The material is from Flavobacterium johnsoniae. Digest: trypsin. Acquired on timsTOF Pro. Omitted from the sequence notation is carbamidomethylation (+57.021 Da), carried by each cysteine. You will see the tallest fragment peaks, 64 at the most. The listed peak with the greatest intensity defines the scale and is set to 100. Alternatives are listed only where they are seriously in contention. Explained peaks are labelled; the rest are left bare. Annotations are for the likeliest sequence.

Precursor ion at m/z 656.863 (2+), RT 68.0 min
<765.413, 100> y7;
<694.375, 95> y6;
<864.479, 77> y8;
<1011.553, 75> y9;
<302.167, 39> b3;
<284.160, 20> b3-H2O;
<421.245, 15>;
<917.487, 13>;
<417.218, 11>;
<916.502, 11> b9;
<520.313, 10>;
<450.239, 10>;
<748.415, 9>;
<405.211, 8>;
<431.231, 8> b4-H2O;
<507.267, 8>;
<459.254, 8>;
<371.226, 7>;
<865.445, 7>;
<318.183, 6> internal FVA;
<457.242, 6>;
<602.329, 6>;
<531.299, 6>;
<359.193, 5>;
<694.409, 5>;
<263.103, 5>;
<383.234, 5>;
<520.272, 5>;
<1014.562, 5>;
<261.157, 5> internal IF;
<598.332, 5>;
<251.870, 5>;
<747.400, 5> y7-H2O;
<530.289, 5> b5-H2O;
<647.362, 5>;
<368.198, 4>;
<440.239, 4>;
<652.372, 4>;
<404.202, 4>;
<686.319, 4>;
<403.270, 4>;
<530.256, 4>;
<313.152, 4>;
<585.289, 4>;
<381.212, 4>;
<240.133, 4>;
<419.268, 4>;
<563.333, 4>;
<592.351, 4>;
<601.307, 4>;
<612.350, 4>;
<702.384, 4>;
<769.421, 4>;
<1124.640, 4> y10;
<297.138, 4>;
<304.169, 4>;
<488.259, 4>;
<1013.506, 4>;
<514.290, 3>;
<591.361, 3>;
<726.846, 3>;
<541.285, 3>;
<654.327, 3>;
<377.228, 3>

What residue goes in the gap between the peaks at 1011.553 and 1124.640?
Spacing 113.087 -> leucine or isoleucine (L/I), residue mass 113.084.

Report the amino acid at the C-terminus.
Lysine, symbol K.

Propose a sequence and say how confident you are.
TSIFVAPSLSYK (99%)

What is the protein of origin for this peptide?
Iron complex outermembrane recepter protein (SAMN05444388_10522, A0A1M5NIL7), residues 307 to 318.

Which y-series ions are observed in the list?
y6, y7, y8, y9 and y10.

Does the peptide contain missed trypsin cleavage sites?
Missed sites: 0.